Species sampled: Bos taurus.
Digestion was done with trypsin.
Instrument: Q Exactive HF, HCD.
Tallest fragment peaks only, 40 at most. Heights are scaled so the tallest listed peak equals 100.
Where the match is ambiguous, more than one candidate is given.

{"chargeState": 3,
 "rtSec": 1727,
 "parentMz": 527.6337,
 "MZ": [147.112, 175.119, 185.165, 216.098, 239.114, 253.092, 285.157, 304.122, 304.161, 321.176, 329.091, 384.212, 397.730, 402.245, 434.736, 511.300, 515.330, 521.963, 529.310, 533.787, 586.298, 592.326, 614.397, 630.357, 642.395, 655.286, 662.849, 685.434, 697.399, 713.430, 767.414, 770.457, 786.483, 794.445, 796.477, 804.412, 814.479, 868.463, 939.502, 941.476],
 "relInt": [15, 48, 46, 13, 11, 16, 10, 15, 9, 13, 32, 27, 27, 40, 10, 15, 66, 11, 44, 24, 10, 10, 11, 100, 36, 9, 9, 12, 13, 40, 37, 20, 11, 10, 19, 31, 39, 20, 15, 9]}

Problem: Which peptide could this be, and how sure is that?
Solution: RTVATIATHDLGAVR - very high

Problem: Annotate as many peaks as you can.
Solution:
y6	630.357
y5	515.330
y1	175.119
b5	529.310
y4	402.245
b7	713.430
b8	814.479
y7	767.414
b6	642.395
y7^2+	384.212
b10^2+	533.787
y8	868.463
internal-HD	253.092
b5-H2O	511.300
y9	939.502
a7	685.434
internal-TH	239.114
p-NH3^3+	521.963
a6	614.397
a8	786.483
y8^2+	434.736

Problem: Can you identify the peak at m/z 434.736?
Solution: m/z 434.736, ion y8^2+, the last 8 residues (THDLGAVR), charge 2+.